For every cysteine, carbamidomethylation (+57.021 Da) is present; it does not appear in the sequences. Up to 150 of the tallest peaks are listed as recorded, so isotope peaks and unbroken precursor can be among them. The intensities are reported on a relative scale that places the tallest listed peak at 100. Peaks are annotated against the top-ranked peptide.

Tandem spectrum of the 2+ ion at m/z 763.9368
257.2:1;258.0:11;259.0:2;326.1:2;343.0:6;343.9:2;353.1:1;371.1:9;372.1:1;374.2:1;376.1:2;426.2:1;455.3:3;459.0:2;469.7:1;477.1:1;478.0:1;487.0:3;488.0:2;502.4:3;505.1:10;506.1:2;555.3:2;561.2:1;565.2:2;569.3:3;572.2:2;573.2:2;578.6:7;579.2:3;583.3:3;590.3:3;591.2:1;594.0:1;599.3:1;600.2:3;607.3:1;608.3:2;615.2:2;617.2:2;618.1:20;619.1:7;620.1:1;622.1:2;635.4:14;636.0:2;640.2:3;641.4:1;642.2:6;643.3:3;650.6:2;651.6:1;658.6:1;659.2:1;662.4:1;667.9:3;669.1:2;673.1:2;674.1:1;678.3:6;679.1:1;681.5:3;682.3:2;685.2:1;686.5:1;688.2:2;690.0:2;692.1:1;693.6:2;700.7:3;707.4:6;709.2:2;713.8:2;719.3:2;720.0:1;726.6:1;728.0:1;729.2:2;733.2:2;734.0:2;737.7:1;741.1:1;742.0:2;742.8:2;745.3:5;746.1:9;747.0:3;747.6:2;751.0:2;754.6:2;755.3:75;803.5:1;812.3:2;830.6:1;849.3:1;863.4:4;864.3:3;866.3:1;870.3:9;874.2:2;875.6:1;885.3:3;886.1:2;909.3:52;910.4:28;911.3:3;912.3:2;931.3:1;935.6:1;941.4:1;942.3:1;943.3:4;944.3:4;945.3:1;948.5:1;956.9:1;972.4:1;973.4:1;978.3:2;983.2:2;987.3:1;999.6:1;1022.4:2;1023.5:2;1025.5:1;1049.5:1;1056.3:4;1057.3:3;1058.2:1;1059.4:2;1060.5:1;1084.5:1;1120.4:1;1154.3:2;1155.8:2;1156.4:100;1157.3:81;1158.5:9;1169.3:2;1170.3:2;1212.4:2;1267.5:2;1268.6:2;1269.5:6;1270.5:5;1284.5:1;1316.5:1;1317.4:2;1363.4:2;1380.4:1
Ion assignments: 258.0 is b3; 343.0 is a4; 371.1 is b4; 372.1 is b4 isotope; 578.6 is y10 2+; 583.3 is b6; 615.2 is y5; 635.4 is y11 2+; 642.2 is a7; 944.3 is y8; 945.3 is y8 isotope; 1059.4 is y9; 1060.5 is y9 isotope; 1156.4 is y10; 1157.3 is y10 isotope; 1267.5 is b12; 1268.6 is b12 isotope; 1269.5 is y11; 1270.5 is y11 isotope
First choice: TGVIPDSEILEIIK
Estimated probability: 95%
Modified residues: none | Chemical formula: C69H119N15O23 | Error: -0.8 ppm | Intensity explained: 37% | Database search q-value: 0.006 | Order not shown by the fragments: T1-V3, S7-I9, L10-I12, I13-K14

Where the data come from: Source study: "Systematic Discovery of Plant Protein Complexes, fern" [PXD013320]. The analysed material came from Ceratopteris richardii. Conditions of this sample: run type: fraction series; material: frond extract; extract: native extract, size exclusion chromatography. Digest: trypsin. Instrument of acquisition: Orbitrap Fusion. Fragments were measured at unit resolution, so match them within 0.5 m/z.